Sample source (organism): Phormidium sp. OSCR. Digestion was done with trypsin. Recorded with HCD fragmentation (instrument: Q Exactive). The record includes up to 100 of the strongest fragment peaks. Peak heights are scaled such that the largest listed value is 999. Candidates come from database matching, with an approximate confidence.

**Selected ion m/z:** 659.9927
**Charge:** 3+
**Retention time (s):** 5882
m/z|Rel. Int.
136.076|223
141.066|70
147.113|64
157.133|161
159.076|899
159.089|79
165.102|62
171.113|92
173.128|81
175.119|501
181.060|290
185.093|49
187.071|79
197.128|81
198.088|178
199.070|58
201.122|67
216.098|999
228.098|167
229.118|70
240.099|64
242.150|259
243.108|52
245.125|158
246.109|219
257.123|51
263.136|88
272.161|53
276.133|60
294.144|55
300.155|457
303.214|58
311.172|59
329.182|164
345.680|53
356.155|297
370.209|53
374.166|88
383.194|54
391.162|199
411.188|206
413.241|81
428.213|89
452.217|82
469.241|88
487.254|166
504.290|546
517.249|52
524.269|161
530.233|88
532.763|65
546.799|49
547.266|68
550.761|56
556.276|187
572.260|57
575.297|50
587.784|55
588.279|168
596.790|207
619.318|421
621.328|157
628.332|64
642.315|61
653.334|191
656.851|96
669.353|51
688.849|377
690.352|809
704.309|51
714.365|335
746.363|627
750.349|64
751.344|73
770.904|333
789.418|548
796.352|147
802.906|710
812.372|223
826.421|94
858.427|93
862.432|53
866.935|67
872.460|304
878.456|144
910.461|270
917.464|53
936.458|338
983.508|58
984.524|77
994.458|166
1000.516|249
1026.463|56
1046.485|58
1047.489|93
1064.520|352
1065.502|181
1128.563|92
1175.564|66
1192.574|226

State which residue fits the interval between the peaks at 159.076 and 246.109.
The residue mass of serine (S) is 87.032, which matches the gap of 87.033.

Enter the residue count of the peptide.
A total of 18 residues.

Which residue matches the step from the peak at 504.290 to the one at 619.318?
Subtraction gives 115.028, which matches the residue mass of aspartate (D) (115.027).

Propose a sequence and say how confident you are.
SASQLDALQQM(+15.99)VADSNKR, probability 99%

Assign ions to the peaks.
175.119	y1
303.214	y2
504.290	y4
619.318	y5
690.352	y6
345.680	y6 2+
789.418	y7
936.458	y8
1064.520	y9
532.763	y9 2+
1192.574	y10
596.790	y10 2+
653.334	y11 2+
688.849	y12 2+
746.363	y13 2+
802.906	y14 2+
866.935	y15 2+
910.461	y16 2+
159.076	b2
246.109	b3
374.166	b4
487.254	b5
872.460	y8-CH4SO
1000.516	y9-CH4SO
1047.489	y9-NH3
587.784	y10-H2O 2+
588.279	y10-NH3 2+
656.851	y12-CH4SO 2+
714.365	y13-CH4SO 2+
770.904	y14-CH4SO 2+
858.427	y15-NH3 2+
878.456	y16-CH4SO 2+
141.066	b2-H2O
228.098	b3-H2O
356.155	b4-H2O
469.241	b5-H2O
171.113	int(VA)
187.071	int(DA)
198.088	int(SQ-H2O)
201.122	int(LD-CO)
216.098	int(SQ)
229.118	int(LD)
242.150	int(QL)
257.123	int(QQ)
300.155	int(LDA)
311.172	int(SQL-H2O)
329.182	int(SQL)
370.209	int(LQQ)
413.241	int(LDAL)
428.213	int(QLDA)

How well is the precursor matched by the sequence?
Expected m/z 659.9935; deviation -1.2 ppm.

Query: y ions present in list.
y1, y2, y4, y5, y6, y7, y8, y9, y10, y11, y12, y13, y14, y15 and y16.